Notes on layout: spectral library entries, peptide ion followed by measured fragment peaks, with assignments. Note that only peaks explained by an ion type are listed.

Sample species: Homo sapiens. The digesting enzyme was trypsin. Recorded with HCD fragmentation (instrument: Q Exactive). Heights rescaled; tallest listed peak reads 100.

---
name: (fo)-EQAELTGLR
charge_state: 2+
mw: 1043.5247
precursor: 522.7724
msms:
  - mz: 84.045
    intensity: 32
    assignment: "imm E-H2O"
  - mz: 86.098
    intensity: 100
    assignment: "imm L/I"
  - mz: 101.072
    intensity: 32
    assignment: "imm Q"
  - mz: 102.056
    intensity: 15
    assignment: "imm E"
  - mz: 112.088
    intensity: 4
    assignment: "imm R-NH3"
  - mz: 130.050
    intensity: 13
    assignment: "a1"
  - mz: 158.046
    intensity: 20
    assignment: "b1"
  - mz: 158.093
    intensity: 6
    assignment: "y1-NH3"
  - mz: 175.120
    intensity: 35
    assignment: "y1"
  - mz: 215.140
    intensity: 6
    assignment: "LT internal"
  - mz: 268.093
    intensity: 28
    assignment: "b2-H2O"
  - mz: 286.105
    intensity: 63
    assignment: "b2"
  - mz: 345.227
    intensity: 22
    assignment: "y3"
  - mz: 357.141
    intensity: 7
    assignment: "b3"
  - mz: 446.274
    intensity: 31
    assignment: "y4"
  - mz: 559.359
    intensity: 41
    assignment: "y5"
  - mz: 688.400
    intensity: 37
    assignment: "y6"
  - mz: 759.435
    intensity: 30
    assignment: "y7"
Est. probability: 90%

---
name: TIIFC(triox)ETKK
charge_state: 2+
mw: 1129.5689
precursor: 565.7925
msms:
  - mz: 84.045
    intensity: 8
    assignment: "imm E-H2O"
  - mz: 84.081
    intensity: 16
    assignment: "imm K-NH3"
  - mz: 86.097
    intensity: 50
    assignment: "imm L/I"
  - mz: 102.055
    intensity: 2
    assignment: "imm E"
  - mz: 120.081
    intensity: 29
    assignment: "imm F"
  - mz: 129.102
    intensity: 35
    assignment: "y1-H2O"
  - mz: 130.086
    intensity: 7
    assignment: "y1-NH3"
  - mz: 147.113
    intensity: 7
    assignment: "y1"
  - mz: 187.144
    intensity: 100
    assignment: "a2"
  - mz: 212.140
    intensity: 2
    assignment: "TK-H2O internal"
  - mz: 215.139
    intensity: 28
    assignment: "b2"
  - mz: 230.150
    intensity: 8
    assignment: "TK internal"
  - mz: 275.208
    intensity: 9
    assignment: "y2"
  - mz: 376.255
    intensity: 19
    assignment: "y3"
  - mz: 487.288
    intensity: 2
    assignment: "y4-H2O"
  - mz: 505.298
    intensity: 8
    assignment: "y4"
  - mz: 656.289
    intensity: 15
    assignment: "y5"
  - mz: 803.356
    intensity: 14
    assignment: "y6"
  - mz: 916.448
    intensity: 9
    assignment: "y7"
Est. probability: 90%

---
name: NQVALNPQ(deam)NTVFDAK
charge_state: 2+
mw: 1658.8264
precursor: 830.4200
msms:
  - mz: 129.102
    intensity: 7
    assignment: "y1-H2O"
  - mz: 130.086
    intensity: 5
    assignment: "y1-NH3"
  - mz: 147.113
    intensity: 11
    assignment: "y1"
  - mz: 157.133
    intensity: 2
    assignment: "AL-CO internal"
  - mz: 171.113
    intensity: 2
    assignment: "VA internal"
  - mz: 185.128
    intensity: 2
    assignment: "AL internal"
  - mz: 198.087
    intensity: 8
    assignment: "NT-H2O internal"
  - mz: 200.140
    intensity: 4
    assignment: "y2-H2O"
  - mz: 216.098
    intensity: 3
    assignment: "NT internal"
  - mz: 218.150
    intensity: 18
    assignment: "y2"
  - mz: 225.099
    intensity: 2
    assignment: "b2-H2O"
  - mz: 226.082
    intensity: 39
    assignment: "b2-NH3"
  - mz: 227.103
    intensity: 7
    assignment: "PQ(deam) internal"
  - mz: 228.134
    intensity: 10
    assignment: "QV internal"
  - mz: 243.109
    intensity: 100
    assignment: "b2"
  - mz: 299.171
    intensity: 4
    assignment: "QVA internal"
  - mz: 324.165
    intensity: 3
    assignment: "b3-H2O"
  - mz: 325.151
    intensity: 17
    assignment: "b3-NH3"
  - mz: 333.176
    intensity: 7
    assignment: "y3"
  - mz: 341.143
    intensity: 13
    assignment: "NPQ(deam) internal"
  - mz: 342.177
    intensity: 46
    assignment: "b3"
  - mz: 396.189
    intensity: 10
    assignment: "b4-NH3"
  - mz: 413.214
    intensity: 15
    assignment: "b4"
  - mz: 442.194
    intensity: 3
    assignment: "PQ(deam)NT internal"
  - mz: 462.236
    intensity: 3
    assignment: "y4-H2O"
  - mz: 480.245
    intensity: 12
    assignment: "y4"
  - mz: 579.312
    intensity: 4
    assignment: "y5"
  - mz: 680.361
    intensity: 4
    assignment: "y6"
  - mz: 794.405
    intensity: 8
    assignment: "y7"
  - mz: 1020.500
    intensity: 40
    assignment: "y9"
  - mz: 1134.532
    intensity: 11
    assignment: "y10"
  - mz: 1247.632
    intensity: 4
    assignment: "y11"
  - mz: 1417.731
    intensity: 8
    assignment: "y13"
Est. probability: 85%